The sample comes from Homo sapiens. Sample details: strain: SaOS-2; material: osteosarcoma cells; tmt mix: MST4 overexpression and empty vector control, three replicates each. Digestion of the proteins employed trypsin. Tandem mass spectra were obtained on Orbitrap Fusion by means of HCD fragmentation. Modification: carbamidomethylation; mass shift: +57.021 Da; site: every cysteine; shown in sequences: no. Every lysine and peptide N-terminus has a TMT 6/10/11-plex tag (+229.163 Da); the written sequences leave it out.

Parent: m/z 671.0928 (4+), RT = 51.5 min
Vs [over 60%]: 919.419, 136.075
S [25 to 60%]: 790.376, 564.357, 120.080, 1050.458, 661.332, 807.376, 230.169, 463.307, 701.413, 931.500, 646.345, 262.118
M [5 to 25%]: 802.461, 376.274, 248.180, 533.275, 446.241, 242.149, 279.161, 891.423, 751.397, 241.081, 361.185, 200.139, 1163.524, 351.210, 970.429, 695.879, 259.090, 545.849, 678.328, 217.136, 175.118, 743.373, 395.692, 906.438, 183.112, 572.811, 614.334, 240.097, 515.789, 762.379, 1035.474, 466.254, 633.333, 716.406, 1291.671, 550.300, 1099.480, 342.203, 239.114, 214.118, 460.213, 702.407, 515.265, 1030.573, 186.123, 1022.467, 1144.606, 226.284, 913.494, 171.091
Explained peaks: imm F 120.080; int NV-CO 186.123; int NV 214.118; cleaved tag 230.169; int TH 239.114; int EE-H2O 241.081; int LQ 242.149; int EE 259.090; int FN 262.118; y(4)-H2O^2 342.203; y(4)^2 351.210; int VFN 361.185; y(1) 376.274; b(2) 446.241; y(2) 463.307; y(6)^2 466.254; b(3)-H2O 515.265; y(7)^2 515.789; b(3) 533.275; y(3) 564.357; y(8)^2 572.811; y(9)^2 646.345; b(4) 661.332; y(10)^2 695.879; y(4) 701.413; y(11)-NH3^2 751.397; a(5) 762.379; b(5) 790.376; y(5) 802.461; a(6) 891.423; y(6)-H2O 913.494; b(6) 919.419; y(6) 931.500; a(7) 1022.467; y(7) 1030.573; b(7) 1050.458; y(8) 1144.606; y(9) 1291.671
Proposed sequence: SESQEEMLQVFNVETHTSK
Posterior probability: 99%
PTMs: only the fixed ones; Precursor mass error: +0.0 ppm; Intensity explained: 69%; Backbone bonds with an ion: 16 of 18; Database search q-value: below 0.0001; Protein's organism: Homo sapiens